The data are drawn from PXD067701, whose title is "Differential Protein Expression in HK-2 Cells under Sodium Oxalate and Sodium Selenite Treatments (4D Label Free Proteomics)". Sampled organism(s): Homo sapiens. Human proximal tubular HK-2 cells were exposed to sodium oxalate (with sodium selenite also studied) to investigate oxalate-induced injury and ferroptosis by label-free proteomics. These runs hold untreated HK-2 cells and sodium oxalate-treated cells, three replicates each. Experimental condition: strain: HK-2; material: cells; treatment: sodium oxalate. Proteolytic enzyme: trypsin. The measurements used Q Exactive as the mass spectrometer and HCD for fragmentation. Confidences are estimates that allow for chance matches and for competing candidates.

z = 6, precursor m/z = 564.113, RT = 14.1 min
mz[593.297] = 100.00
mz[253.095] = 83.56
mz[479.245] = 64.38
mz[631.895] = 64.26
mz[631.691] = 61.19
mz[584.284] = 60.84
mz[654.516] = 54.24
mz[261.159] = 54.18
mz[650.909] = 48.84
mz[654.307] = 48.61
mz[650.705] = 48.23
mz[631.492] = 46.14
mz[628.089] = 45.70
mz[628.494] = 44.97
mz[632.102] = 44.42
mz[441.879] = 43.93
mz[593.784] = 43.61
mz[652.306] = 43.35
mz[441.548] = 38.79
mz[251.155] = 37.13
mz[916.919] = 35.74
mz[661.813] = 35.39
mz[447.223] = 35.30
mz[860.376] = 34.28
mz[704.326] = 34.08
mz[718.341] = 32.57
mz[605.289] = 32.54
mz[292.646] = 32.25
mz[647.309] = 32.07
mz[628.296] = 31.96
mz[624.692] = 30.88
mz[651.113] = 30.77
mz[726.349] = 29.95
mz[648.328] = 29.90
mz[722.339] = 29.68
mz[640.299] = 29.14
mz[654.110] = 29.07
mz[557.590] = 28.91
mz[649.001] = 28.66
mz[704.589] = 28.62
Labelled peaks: 261.159 is y2 | 447.223 is y4 | 584.284 is y5 | 292.646 is y5 2+ | 661.813 is y12 2+ | 441.548 is y12 3+ | 479.245 is y13 3+ | 704.326 is y6-NH3 | 648.328 is b12-H2O 2+ | 441.879 is y12 3+ isotope
Match: IIDHSHSDGLHTIHEHDLHAAAHNHHGENK
Conf.: low, 60%
Other candidates: none found
Precursor neutral mass: 3378.634 Da